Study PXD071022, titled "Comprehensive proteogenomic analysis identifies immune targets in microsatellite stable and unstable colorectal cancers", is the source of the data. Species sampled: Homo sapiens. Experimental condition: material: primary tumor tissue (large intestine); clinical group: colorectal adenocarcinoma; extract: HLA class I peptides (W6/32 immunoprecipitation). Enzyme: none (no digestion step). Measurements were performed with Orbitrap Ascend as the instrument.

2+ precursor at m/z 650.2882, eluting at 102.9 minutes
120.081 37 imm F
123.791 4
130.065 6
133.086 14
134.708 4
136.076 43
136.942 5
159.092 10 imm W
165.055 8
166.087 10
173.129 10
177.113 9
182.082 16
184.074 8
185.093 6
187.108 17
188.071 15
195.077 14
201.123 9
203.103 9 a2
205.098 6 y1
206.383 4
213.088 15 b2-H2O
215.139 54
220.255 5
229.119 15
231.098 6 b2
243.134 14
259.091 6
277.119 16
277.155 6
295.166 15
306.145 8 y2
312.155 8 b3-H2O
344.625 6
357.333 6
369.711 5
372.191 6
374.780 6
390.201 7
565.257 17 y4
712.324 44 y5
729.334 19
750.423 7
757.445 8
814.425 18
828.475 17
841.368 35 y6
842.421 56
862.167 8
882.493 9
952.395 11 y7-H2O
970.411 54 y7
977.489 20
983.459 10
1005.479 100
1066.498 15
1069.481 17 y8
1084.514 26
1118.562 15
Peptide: ETVEEFCRTW
Reliability: 99%
Modifications: none
Monoisotopic mass: 1298.5601 Da
Share of listed intensity explained: 28%
Bond coverage: 7 of 9
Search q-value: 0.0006
Neutral mass: 1298.562 Da
Order taken from the database: E1-T2, C7-R8